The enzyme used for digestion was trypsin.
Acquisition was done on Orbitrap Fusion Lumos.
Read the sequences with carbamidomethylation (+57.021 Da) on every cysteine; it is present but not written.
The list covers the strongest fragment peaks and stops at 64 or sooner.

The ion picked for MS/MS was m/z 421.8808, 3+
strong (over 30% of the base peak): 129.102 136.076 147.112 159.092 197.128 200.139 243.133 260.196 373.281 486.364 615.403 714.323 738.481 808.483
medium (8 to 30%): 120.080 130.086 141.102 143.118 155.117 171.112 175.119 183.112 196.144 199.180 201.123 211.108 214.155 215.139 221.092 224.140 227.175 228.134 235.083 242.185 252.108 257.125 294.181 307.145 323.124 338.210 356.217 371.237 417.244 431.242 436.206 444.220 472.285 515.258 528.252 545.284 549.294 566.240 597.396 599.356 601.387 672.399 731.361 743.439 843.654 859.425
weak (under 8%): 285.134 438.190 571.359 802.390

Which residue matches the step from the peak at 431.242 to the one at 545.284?
Observed difference: 114.042. Matching residue: asparagine (N). Residue mass: 114.043.

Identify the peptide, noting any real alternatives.
QLYGAWNHFK
Certainty: confident
Not ruled out: none in contention

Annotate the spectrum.
147.112 is y1 +K; 294.181 is y2 +F; 431.242 is y3 +H; 545.284 is y4 +N; 731.361 is y5 +W; 802.390 is y6 +A; 859.425 is y7 +G; 129.102 is y1-H2O; 130.086 is y1-NH3; 528.252 is y4-NH3; 714.323 is y5-NH3; 224.140 is b2-H2O; 444.220 is b4-H2O; 515.258 is b5-H2O; 214.155 is a2; 438.190 is int WNH; 120.080 is imm(F); 136.076 is imm(Y); 159.092 is imm(W)